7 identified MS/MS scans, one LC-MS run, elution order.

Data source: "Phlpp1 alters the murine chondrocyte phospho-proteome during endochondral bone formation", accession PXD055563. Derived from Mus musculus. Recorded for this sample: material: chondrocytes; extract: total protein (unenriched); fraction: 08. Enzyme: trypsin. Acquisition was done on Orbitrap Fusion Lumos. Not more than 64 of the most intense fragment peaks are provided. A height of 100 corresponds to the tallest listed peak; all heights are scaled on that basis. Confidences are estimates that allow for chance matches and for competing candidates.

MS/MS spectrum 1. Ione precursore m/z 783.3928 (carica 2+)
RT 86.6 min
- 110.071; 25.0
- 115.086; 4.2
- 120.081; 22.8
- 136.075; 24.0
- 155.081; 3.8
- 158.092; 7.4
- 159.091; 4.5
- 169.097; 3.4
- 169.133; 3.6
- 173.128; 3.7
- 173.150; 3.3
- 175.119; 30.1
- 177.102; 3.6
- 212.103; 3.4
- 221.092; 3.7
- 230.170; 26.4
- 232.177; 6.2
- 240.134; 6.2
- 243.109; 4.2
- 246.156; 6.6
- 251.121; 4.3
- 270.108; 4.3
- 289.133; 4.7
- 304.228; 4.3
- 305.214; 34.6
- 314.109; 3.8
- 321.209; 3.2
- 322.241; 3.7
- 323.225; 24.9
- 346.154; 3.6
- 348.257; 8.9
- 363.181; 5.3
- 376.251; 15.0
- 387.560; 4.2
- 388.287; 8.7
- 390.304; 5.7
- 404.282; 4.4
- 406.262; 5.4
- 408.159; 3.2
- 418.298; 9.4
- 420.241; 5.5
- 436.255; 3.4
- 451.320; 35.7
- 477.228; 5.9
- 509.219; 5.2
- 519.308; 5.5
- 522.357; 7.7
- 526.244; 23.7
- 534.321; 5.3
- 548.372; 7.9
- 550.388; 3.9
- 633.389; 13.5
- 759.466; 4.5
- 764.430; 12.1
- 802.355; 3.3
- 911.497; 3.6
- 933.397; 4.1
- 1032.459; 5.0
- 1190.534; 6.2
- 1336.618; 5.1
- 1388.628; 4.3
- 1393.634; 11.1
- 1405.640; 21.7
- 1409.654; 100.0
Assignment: [TMTpro]-AGTVMFEYGMR (confidence 99%)
PTMs: a TMTpro tag on the N-terminus; Precursor error: +0.5 ppm; Measured neutral mass: 1564.771 Da
Fragment assignments: y(1) 175.119; y(3) 363.181; y(4) 526.244; y(6) 802.355; y(7) 933.397; y(8) 1032.459; y(10) 1190.534; b(1) 376.251; b(3) 534.321; b(4) 633.389; b(5) 764.430; b(6) 911.497; y(1)-NH3 158.092; y(2)-NH3 289.133; y(3)-NH3 346.154; y(4)-NH3 509.219; a(1) 348.257; internal MFE 408.159; immonium F 120.081; immonium Y 136.075; whole tag 305.214

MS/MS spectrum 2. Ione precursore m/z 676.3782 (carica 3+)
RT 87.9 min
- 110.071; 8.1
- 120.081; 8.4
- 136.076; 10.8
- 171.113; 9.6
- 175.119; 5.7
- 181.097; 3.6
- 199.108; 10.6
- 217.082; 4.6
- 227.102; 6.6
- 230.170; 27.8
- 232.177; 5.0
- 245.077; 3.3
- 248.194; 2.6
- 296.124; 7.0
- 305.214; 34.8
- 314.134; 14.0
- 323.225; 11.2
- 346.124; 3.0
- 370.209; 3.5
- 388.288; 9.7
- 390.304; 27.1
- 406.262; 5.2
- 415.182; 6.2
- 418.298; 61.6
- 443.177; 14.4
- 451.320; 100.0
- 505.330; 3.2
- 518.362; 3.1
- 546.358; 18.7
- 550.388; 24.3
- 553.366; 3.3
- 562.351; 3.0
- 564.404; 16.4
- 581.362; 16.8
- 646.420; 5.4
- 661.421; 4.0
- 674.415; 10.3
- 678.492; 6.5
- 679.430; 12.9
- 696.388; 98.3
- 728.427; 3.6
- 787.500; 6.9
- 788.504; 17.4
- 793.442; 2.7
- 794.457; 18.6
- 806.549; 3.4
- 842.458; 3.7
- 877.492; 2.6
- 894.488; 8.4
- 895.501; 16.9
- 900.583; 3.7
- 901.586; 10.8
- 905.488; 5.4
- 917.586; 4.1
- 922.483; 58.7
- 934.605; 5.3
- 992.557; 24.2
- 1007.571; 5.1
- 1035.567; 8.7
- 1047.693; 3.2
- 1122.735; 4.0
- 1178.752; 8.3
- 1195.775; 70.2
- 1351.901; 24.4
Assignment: [TMTpro]-IYDPEIPTDEVK[TMTpro] (confidence 99%)
PTMs: a TMTpro tag on the N-terminus and a TMTpro tag on K12; Precursor error: +0.4 ppm; Measured neutral mass: 2026.113 Da
Fragment assignments: y(1) 451.320; y(2) 550.388; y(3) 679.430; y(4) 794.457; y(5) 895.501; y(6) 992.557; b(1) 418.298; b(2) 581.362; b(3) 696.388; b(4) 793.442; b(5) 922.483; b(6) 1035.567; y(3)-H2O 661.421; y(5)-H2O 877.492; a(1) 390.304; a(2) 553.366; a(5) 894.488; a(6) 1007.571; internal PT-CO 171.113; internal PT-H2O 181.097; internal PT 199.108; internal TD 217.082; internal PE 227.102; internal DE 245.077; internal PTD-H2O 296.124; internal PTD 314.134; internal TDE 346.124; internal PTDE 443.177; immonium Y 136.076; whole tag 305.214

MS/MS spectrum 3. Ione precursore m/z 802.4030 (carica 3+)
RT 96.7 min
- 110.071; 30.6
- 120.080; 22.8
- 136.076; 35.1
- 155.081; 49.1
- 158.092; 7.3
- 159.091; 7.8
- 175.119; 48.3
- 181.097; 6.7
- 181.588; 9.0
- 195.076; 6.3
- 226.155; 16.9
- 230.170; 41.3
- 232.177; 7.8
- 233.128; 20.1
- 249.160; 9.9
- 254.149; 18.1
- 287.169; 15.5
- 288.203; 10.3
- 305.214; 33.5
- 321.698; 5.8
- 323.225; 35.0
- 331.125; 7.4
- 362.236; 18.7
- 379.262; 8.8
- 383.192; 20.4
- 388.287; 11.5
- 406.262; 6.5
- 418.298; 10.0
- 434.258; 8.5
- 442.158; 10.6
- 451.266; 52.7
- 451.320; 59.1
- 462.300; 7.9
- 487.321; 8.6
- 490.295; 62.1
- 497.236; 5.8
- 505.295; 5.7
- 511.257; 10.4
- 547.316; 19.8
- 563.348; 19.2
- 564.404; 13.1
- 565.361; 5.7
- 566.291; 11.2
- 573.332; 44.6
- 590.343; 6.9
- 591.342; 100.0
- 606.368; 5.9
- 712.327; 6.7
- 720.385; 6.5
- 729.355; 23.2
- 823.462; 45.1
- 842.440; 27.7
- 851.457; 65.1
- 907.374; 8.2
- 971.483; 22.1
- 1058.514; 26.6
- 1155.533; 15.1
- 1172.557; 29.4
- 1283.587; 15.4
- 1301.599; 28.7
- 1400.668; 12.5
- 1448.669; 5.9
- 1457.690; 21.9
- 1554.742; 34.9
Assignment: [TMTpro]-GQTPYPGVENSEIYDYLR (confidence 99%)
PTMs: a TMTpro tag on the N-terminus; Precursor error: +0.0 ppm; Measured neutral mass: 2404.187 Da
Fragment assignments: y(1) 175.119; y(2) 288.203; y(3) 451.266; y(4) 566.291; y(5) 729.355; y(6) 842.440; y(7) 971.483; y(8) 1058.514; y(9) 1172.557; y(10) 1301.599; y(11) 1400.668; y(12) 1457.690; y(13) 1554.742; b(1) 362.236; b(2) 490.295; b(3) 591.342; b(5) 851.457; y(1)-NH3 158.092; y(5)-NH3 712.327; y(9)-NH3 1155.533; y(10)-H2O 1283.587; b(3)-H2O 573.332; a(2) 462.300; a(3) 563.348; a(5) 823.462; internal PG 155.081; internal PGV 254.149; internal ENS 331.125; internal PGVE 383.192; internal YDY 442.158; internal PGVEN 497.236; immonium Y 136.076; whole tag 305.214

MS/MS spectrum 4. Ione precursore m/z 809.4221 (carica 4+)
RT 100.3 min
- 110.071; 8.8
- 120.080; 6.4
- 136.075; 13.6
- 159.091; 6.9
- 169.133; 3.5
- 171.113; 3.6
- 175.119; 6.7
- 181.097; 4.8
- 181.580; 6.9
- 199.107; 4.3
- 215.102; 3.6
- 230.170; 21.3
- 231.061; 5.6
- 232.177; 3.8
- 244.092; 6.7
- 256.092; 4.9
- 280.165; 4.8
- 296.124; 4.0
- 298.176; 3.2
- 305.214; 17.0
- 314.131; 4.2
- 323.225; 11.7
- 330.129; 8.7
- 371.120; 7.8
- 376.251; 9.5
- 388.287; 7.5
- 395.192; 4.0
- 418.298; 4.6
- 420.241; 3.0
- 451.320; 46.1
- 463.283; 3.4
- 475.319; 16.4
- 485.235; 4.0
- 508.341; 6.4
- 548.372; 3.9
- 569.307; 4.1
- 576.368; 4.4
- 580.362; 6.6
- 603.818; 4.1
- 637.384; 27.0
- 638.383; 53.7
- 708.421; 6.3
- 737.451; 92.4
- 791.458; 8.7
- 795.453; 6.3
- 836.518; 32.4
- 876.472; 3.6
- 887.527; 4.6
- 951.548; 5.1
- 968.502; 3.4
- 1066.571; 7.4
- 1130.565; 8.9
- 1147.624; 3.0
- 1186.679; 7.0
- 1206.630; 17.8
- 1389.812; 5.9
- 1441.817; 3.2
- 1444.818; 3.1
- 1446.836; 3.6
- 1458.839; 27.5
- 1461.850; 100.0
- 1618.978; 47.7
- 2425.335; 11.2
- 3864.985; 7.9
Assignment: [TMTpro]-AVYVVDDASVLGAQDPTVYGDSAGEK[TMTpro] (confidence 99%)
PTMs: a TMTpro tag on the N-terminus and a TMTpro tag on K26; Precursor error: +0.1 ppm; Measured neutral mass: 3233.659 Da
Fragment assignments: y(1) 451.320; y(2) 580.362; y(3) 637.384; y(4) 708.421; y(5) 795.453; y(8) 1130.565; b(1) 376.251; b(2) 475.319; b(3) 638.383; b(4) 737.451; b(5) 836.518; b(6) 951.548; b(7) 1066.571; b(9)-H2O 1206.630; internal LG 171.113; internal PT-H2O 181.097; internal PT 199.107; internal VD 215.102; internal DD 231.061; internal QD 244.092; internal PTV-H2O 280.165; internal PTV 298.176; internal VDD 330.129; immonium Y 136.075; whole tag 305.214

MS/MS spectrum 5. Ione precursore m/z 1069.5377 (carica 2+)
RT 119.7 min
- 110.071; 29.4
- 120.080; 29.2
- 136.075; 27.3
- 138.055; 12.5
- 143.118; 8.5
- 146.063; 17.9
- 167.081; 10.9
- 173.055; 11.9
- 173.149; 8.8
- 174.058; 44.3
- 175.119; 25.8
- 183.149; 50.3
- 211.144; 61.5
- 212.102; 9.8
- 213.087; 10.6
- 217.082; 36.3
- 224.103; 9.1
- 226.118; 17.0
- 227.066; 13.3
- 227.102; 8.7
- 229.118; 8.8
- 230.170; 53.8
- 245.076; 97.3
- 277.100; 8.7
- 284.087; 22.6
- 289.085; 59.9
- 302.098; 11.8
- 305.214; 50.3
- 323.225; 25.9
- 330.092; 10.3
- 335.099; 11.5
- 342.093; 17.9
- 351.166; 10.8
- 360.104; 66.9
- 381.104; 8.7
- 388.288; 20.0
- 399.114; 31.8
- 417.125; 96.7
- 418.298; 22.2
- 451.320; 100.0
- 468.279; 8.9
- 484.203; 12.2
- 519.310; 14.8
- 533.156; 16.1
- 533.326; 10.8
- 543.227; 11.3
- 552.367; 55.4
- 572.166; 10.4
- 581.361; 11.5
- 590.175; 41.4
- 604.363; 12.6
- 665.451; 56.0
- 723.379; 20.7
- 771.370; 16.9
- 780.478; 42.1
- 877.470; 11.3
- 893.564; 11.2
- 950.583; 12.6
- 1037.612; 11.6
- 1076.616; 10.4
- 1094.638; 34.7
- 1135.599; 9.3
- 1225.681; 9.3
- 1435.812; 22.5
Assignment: [Acetyl]-MDEDGLPLMGSGIDLTK[TMTpro] (confidence 99%)
PTMs: acetylation on the N-terminus and a TMTpro tag on K17; Precursor error: +0.0 ppm; Measured neutral mass: 2137.061 Da
Fragment assignments: y(1) 451.320; y(2) 552.367; y(3) 665.451; y(4) 780.478; y(5) 893.564; y(6) 950.583; y(7) 1037.612; y(8) 1094.638; y(9) 1225.681; y(11) 1435.812; b(1) 174.058; b(2) 289.085; b(4) 533.156; b(5) 590.175; b(5)-H2O 572.166; a(1) 146.063; internal EDG-H2O 284.087; internal EDG 302.098; internal DED-H2O 342.093; internal DED 360.104; internal DEDG 417.125; whole tag 305.214

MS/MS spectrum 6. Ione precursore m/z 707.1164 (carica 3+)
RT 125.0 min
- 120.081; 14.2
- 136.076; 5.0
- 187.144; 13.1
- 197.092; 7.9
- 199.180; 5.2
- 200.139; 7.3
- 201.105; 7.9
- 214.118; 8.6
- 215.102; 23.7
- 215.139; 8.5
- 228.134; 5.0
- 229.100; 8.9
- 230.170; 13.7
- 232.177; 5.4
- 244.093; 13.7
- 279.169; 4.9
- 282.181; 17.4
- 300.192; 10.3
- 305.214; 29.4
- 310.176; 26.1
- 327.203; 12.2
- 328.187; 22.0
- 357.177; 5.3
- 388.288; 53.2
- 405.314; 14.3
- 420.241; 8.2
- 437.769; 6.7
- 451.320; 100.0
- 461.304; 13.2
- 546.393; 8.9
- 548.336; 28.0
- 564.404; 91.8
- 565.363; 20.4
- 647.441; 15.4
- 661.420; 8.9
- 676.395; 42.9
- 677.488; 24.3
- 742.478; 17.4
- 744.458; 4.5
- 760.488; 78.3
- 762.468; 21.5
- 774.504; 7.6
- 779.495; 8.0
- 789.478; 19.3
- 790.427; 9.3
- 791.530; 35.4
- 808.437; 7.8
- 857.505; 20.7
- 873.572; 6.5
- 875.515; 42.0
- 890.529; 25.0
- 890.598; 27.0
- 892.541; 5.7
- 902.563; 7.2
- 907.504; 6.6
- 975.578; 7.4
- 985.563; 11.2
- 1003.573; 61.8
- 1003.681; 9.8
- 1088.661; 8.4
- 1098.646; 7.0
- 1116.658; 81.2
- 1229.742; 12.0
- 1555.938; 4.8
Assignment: [Acetyl]-ATLK[TMTpro]DQLIVNLLK[TMTpro] (confidence 99%)
PTMs: acetylation on the N-terminus, a TMTpro tag on K4 and a TMTpro tag on K13; Precursor error: +0.0 ppm; Measured neutral mass: 2118.327 Da
Fragment assignments: y(1) 451.320; y(2) 564.404; y(3) 677.488; y(4) 791.530; y(5) 890.598; y(6) 1003.681; b(2) 215.102; b(3) 328.187; b(4) 760.488; b(5) 875.515; b(6) 1003.573; b(7) 1116.658; b(8) 1229.742; b(11) 1555.938; y(2)-H2O 546.393; y(4)-NH3 774.504; y(5)-NH3 873.572; b(2)-H2O 197.092; b(3)-H2O 310.176; b(4)-H2O 742.478; b(5)-H2O 857.505; b(6)-H2O 985.563; b(7)-H2O 1098.646; a(3) 300.192; a(6) 975.578; a(7) 1088.661; internal TL-CO 187.144; internal NL-CO 200.139; internal VN 214.118; internal TL 215.139; internal NL 228.134; internal DQ 244.093; internal IVN 327.203; internal DQL 357.177; internal K[TMTpro]D 548.336; internal TLK[TMTpro] 647.441; internal LK[TMTpro]D 661.420; internal K[TMTpro]DQ 676.395; internal TLK[TMTpro]D 762.468; internal LK[TMTpro]DQ 789.478; whole tag 305.214

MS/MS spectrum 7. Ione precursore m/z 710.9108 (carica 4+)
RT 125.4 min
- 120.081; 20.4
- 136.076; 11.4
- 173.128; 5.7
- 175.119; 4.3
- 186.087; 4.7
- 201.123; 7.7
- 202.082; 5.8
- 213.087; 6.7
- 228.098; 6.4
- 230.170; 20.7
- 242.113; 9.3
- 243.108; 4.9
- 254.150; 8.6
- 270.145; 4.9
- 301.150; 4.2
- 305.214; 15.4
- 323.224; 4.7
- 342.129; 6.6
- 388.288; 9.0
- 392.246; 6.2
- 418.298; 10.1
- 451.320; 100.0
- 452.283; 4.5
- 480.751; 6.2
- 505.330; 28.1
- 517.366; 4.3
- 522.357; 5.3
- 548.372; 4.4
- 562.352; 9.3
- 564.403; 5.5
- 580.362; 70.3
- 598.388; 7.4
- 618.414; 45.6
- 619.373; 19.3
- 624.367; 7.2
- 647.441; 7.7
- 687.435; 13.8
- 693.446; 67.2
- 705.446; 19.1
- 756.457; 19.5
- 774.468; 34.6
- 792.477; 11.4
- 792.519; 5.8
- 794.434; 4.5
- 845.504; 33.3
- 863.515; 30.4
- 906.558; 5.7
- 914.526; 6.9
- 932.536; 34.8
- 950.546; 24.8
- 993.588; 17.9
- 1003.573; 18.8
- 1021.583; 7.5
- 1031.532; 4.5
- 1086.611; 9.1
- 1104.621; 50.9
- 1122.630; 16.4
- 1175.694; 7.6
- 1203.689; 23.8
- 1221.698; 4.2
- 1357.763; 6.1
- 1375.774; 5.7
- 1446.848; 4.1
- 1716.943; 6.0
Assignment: [TMTpro]-SLLSSASATVATVGQGISNVIEK[TMTpro] (confidence 99%)
PTMs: a TMTpro tag on the N-terminus and a TMTpro tag on K23; Precursor error: -0.4 ppm; Measured neutral mass: 2839.614 Da
Fragment assignments: y(1) 451.320; y(2) 580.362; y(3) 693.446; y(4) 792.519; y(5) 906.558; y(6) 993.588; b(1) 392.246; b(2) 505.330; b(3) 618.414; b(4) 705.446; b(5) 792.477; b(6) 863.515; b(7) 950.546; b(8) 1021.583; b(9) 1122.630; b(10) 1221.698; y(2)-H2O 562.352; b(4)-H2O 687.435; b(5)-H2O 774.468; b(6)-H2O 845.504; b(7)-H2O 932.536; b(8)-H2O 1003.573; b(9)-H2O 1104.621; b(10)-H2O 1203.689; b(12)-H2O 1375.774; b(16)-H2O 1716.943; internal LS-CO 173.128; internal GQ 186.087; internal LS 201.123; internal SN 202.082; internal GQG 243.108; internal SNV 301.150; whole tag 305.214